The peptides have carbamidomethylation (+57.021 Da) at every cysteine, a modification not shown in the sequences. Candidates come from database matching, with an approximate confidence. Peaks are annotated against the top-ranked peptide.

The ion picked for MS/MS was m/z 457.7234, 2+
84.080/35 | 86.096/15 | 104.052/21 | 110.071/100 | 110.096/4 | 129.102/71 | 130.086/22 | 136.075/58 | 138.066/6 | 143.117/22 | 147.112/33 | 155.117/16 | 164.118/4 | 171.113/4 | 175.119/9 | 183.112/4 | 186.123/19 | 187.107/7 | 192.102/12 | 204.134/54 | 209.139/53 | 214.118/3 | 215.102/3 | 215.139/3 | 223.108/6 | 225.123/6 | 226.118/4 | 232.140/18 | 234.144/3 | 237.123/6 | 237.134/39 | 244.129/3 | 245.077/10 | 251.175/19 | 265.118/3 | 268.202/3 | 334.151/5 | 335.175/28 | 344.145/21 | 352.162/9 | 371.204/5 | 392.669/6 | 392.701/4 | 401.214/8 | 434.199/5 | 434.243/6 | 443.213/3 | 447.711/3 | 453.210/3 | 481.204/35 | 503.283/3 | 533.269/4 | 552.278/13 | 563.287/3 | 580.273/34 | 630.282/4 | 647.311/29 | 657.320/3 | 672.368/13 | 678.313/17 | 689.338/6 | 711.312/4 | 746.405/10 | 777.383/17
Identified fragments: 147.112 -> y1 | 204.134 -> y2 | 335.175 -> y3 | 434.243 -> y4 | 563.287 -> y5 | 678.313 -> y6 | 777.383 -> y7 | 237.134 -> b2 | 352.162 -> b3 | 481.204 -> b4 | 580.273 -> b5 | 711.312 -> b6 | 129.102 -> y1-H2O | 130.086 -> y1-NH3 | 186.123 -> y2-H2O | 187.107 -> y2-NH3 | 334.151 -> b3-H2O | 209.139 -> a2 | 453.210 -> a4 | 552.278 -> a5 | 215.102 -> int(VD) | 245.077 -> int(DE) | 344.145 -> int(VDE) | 443.213 -> int(VDEV) | 84.080 -> imm. K-NH3 | 104.052 -> imm. M | 110.071 -> imm. H
Matches:
#1 HVDEVMGK	99%
Modifications: none
Chemical formula: C38H63N11O13S
Calculated mass: 913.4328 Da
Precursor error: -0.6 ppm
Intensity explained: 67%
Cleavages seen: 7 of 7

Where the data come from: Taxonomy: Prevotella intermedia ATCC 25611 = DSM 20706. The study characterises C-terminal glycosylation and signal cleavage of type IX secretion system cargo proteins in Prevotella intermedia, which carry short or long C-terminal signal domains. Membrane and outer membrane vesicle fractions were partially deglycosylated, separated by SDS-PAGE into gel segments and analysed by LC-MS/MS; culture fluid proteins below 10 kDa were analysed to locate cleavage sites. Recorded for this sample: strain: ATCC 25611; medium: brain-heart infusion and tryptic soy broth with hemin, vitamin K and cysteine; time: 24 h growth. Proteins were proteolysed with trypsin. Instrument used: Orbitrap Fusion Lumos.